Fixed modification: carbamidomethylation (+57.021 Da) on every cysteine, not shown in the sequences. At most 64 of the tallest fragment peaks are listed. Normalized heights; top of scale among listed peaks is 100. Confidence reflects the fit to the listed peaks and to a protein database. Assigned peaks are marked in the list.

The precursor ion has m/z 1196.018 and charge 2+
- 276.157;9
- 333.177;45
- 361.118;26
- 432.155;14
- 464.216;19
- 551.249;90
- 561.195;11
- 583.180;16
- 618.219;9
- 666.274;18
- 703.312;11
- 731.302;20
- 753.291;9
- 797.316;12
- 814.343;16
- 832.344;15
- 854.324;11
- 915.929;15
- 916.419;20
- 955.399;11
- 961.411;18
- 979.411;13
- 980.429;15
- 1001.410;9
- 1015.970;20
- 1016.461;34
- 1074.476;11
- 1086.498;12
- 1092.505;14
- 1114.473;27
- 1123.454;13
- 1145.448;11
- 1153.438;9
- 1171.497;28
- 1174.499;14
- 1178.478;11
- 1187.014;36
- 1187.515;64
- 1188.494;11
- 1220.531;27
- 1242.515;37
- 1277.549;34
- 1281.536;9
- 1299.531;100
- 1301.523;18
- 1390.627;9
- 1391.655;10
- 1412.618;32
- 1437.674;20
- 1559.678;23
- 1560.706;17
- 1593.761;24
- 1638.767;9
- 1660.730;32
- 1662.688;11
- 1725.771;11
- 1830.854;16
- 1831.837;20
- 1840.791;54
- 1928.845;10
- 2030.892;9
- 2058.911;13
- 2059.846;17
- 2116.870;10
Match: no confident match
Observed mass: 2390.021 Da

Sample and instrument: Sampled organism(s): Myxococcus xanthus DK 1622. Experimental condition: strain: DK1622 background; material: cells. The protease here was trypsin. Spectra were acquired by HCD fragmentation; the instrument was Orbitrap Exploris 480.